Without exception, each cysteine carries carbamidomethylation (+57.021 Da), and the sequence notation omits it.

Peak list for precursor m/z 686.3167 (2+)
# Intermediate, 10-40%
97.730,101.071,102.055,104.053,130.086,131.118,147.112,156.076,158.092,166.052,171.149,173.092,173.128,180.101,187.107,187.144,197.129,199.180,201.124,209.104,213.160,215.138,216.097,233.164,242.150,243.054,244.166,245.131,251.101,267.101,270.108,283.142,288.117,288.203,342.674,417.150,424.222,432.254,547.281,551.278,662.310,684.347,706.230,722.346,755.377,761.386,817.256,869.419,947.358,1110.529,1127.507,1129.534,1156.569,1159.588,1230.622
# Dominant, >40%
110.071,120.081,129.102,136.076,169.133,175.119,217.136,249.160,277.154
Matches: {"IMEEFFQQGDK": "highly likely"}
Molecular formula: C61H90N14O20S; Theoretical neutral mass: 1370.6177 Da; Precursor mass error: +0.9 ppm; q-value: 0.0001; Species: Mus musculus; Residues the ladder does not order: I1-M2, F6-D10
Fragment annotation: 120.081 is imm(F) | 129.102 is y1-H2O | 217.136 is a2 | 147.112 is y1 | 1127.507 is y9 | 101.071 is imm(Q) | 245.131 is b2 | 104.053 is imm(M) | 130.086 is y1-NH3 | 869.419 is y7 | 722.346 is y6 | 102.055 is imm(E)

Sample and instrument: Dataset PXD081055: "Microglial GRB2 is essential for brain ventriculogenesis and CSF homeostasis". The sample was prepared from Mus musculus. Recorded for this sample: material: whole brain; genotype: wild type (Grb2 fl/fl control). Proteins were proteolysed with trypsin. Instrument = Q Exactive Plus; fragmentation = HCD.